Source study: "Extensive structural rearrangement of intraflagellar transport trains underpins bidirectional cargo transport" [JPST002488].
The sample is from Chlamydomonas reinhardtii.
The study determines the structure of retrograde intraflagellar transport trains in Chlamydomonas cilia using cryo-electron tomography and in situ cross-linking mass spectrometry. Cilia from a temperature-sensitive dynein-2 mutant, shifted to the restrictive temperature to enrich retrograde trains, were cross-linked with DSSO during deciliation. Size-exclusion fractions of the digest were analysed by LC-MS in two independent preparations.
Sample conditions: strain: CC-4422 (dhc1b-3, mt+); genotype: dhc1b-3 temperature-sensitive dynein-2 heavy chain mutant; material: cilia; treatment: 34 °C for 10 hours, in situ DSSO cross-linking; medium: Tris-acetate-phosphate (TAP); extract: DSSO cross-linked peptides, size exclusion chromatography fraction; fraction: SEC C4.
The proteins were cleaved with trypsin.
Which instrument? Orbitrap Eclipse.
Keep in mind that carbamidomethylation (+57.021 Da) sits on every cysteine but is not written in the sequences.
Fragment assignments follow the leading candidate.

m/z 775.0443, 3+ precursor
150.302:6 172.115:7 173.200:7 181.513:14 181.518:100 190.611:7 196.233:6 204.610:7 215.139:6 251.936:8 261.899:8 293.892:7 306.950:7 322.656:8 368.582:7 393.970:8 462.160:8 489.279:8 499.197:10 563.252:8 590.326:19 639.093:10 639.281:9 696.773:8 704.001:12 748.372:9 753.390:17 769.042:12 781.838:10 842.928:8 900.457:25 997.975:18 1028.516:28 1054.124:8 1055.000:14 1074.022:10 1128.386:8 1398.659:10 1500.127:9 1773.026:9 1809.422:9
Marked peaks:
- y4, 489.28
- y5, 590.33
- y6, 753.39
- y7, 900.46
- y8, 1028.52
- y14²⁺, 842.93
- y16²⁺, 997.98
- y17²⁺, 1055.00
- b2, 215.14
- b5, 639.28
- p-H2O³⁺, 769.04
Match: ITNYM(ox)AKPM(ox)NVQFYTSQVR [probable, 90%]
Monoisotopic mass: 2322.1137 Da | Precursor mass error: -1.1 ppm | Protein match: Kringle domain-containing protein (CHLRE_05g240900v5, A0A2K3DT71) | Organism: Chlamydomonas reinhardtii | Stretches of unproven order: I1-T2, Y4-M5, A6-V11, S16-R19